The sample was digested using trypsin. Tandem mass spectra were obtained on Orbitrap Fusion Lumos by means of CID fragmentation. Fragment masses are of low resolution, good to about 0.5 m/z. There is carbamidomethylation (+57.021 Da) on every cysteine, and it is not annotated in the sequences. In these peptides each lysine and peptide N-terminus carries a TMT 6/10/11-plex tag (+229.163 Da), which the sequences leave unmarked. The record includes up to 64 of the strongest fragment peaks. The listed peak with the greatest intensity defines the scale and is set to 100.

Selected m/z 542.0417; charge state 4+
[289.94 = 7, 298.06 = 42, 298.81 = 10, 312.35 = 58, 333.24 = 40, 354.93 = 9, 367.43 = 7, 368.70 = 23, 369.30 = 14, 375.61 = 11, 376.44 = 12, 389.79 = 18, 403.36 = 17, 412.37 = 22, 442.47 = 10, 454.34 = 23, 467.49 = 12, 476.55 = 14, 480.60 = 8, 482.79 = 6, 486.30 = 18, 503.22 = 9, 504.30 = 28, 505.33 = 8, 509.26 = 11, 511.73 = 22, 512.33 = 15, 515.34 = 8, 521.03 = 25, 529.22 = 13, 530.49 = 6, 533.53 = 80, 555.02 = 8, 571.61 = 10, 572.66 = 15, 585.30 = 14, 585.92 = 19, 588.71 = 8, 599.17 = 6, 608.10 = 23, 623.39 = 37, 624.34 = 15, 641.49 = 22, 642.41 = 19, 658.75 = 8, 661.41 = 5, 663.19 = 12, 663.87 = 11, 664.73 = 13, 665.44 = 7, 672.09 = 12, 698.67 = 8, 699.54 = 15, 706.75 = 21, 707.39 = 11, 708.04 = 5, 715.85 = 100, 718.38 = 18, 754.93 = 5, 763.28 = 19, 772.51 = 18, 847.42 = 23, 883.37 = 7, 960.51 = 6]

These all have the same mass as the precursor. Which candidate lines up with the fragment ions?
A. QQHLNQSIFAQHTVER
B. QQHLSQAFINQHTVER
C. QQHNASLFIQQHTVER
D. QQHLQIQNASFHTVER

Candidate B. Matching the b and y ions to the spectrum gives 18 for A, 24 for B, 15 for C and 14 for D.

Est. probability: 99%
Interpreted peaks:
715.85: y12^2
312.35: b3^2
333.24: y8^3
623.39: b3
504.30: y4
608.10: y10^2
641.49: y5
412.37: b5^2
486.30: b2
403.36: y3
572.66: y9^2
585.30: b8^2
672.09: y11^2
505.33: y4 iso1
883.37: y7